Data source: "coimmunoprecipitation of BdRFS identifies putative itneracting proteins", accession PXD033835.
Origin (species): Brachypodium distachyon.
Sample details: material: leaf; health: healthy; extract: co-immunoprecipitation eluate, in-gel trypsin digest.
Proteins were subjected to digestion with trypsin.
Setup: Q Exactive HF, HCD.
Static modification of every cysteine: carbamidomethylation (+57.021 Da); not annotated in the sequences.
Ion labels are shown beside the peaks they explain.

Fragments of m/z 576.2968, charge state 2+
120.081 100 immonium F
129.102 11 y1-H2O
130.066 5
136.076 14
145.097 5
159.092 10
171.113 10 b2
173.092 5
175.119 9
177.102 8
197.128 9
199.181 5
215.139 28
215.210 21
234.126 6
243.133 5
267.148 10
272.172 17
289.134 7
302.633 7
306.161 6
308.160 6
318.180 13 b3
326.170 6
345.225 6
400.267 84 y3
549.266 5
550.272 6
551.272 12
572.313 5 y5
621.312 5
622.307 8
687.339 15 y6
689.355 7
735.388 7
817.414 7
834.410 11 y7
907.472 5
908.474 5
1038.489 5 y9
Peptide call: LGFFDGDPRK
ID confidence: confident
Chemical formula: C53H78N14O15
Mass error: +1.7 ppm
Bonds covered: 6 of 9
Protein match: Fibronectin type III-like domain-containing protein (LOC100820868, A0A0Q3EAL0)
Taxon: Brachypodium distachyon
Stretches of unproven order: G6-D7, P8-K10